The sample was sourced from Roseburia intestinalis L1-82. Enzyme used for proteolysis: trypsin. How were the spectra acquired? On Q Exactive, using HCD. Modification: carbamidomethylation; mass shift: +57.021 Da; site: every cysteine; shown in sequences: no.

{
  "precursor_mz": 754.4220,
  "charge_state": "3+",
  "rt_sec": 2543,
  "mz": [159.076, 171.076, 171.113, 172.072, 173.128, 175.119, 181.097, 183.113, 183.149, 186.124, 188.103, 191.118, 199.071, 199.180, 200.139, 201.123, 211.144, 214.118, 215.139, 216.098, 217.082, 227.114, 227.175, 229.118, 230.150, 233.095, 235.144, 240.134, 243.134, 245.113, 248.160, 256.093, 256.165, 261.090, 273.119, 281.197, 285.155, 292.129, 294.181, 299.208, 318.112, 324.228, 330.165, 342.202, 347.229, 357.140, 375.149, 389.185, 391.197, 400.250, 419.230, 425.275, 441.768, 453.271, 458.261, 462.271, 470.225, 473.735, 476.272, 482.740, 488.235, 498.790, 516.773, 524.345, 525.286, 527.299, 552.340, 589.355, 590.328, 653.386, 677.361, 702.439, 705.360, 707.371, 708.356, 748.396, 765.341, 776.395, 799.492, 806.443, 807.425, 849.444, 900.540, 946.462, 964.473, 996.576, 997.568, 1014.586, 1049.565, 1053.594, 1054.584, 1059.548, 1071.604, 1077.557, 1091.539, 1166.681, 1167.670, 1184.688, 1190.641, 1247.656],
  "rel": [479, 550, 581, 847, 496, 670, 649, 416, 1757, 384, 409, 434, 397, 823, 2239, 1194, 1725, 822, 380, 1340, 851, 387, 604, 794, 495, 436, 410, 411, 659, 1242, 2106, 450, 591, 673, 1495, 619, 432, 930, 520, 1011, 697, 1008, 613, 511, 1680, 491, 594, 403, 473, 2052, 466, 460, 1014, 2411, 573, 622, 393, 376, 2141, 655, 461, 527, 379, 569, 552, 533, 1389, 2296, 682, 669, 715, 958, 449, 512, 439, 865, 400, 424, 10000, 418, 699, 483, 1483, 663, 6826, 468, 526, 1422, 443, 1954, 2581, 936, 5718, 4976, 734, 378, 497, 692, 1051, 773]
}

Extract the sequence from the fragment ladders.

At charge 3+, a precursor m/z of 754.4220 gives a neutral mass of 2260.244 Da.

Series: y; read from: C-terminus; start: water plus a proton (19.018):
y2 248.160: +229.142 = a gap that could be K + T
y3 347.229: +99.069 = V
y4 476.272: +129.043 = E
y5 589.355: +113.083 = L/I
y6 702.439: +113.084 = L/I
y7 799.492: +97.053 = P
y8 900.540: +101.048 = T
y9 1014.586: +114.046 = N
y10 1071.604: +57.018 = G
y11 1184.688: +113.084 = L/I
Last y ion to MH+: 1076.56 = unidentified residues

b ions in order from the N-terminus, measured from a proton (1.007):
b2 200.139: +199.132 = a gap that could be A + K
b3 299.208: +99.069 = V
b4 462.271: +163.063 = Y
b5 590.328: +128.057 = Q
b6 677.361: +87.033 = S
b7 748.396: +71.035 = A
b8 849.444: +101.048 = T
b9 964.473: +115.029 = D
b10 1077.557: +113.084 = L/I
b11 1190.641: +113.084 = L/I
b12 1247.656: +57.015 = G

That gives {199.132}VYQSATDLLGNTPLLEV{229.142}; these steps do not settle the rest. Mass does not tell L from I, so L stands for either.

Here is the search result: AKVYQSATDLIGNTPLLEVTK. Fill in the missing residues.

The gap of 199.132 is AK, calculated 199.132.
The gap of 229.142 is TK, calculated 229.143.
Its calculated mass is 2260.231 Da, and the precursor gives 2260.244.

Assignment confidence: 0.99
Peak assignments: 248.160 is y(2); 347.229 is y(3); 476.272 is y(4); 589.355 is y(5); 702.439 is y(6); 799.492 is y(7); 400.250 is y(7)++; 900.540 is y(8); 1014.586 is y(9); 1071.604 is y(10); 1184.688 is y(11); 200.139 is b(2); 299.208 is b(3); 462.271 is b(4); 590.328 is b(5); 677.361 is b(6); 748.396 is b(7); 849.444 is b(8); 964.473 is b(9); 482.740 is b(9)++; 1077.557 is b(10); 1190.641 is b(11); 1247.656 is b(12); 230.150 is y(2)-H2O; 458.261 is y(4)-H2O; 441.768 is y(8)-H2O++; 996.576 is y(9)-H2O; 498.790 is y(9)-H2O++; 1053.594 is y(10)-H2O; 1054.584 is y(10)-NH3; 527.299 is y(10)-H2O++; 1166.681 is y(11)-H2O; 1167.670 is y(11)-NH3; 183.113 is b(2)-NH3; 281.197 is b(3)-H2O; 946.462 is b(9)-H2O; 473.735 is b(9)-H2O++; 1059.548 is b(10)-H2O; 1049.565 is b(20)-NH3++; 159.076 is int SA; 171.113 is int IG; 172.072 is int GN; 173.128 is int VT-CO; 183.149 is int PL-CO; 188.103 is int QS-CO; 199.071 is int TD-H2O; 199.180 is int LI-CO; 201.123 is int VT; 211.144 is int PL; 215.139 is int LE-CO; 216.098 is int QS; 217.082 is int TD; 227.175 is int LI; 229.118 is int DL; 243.134 is int LE; 273.119 is int GNT; 285.155 is int IGN; 292.129 is int YQ; 324.228 is int PLL; 330.165 is int TDL; 342.202 is int DLI; 375.149 is int SATD; 391.197 is int VYQ; 425.275 is int TPLL; 453.271 is int PLLE; 552.340 is int PLLEV; 653.386 is int PLLEVT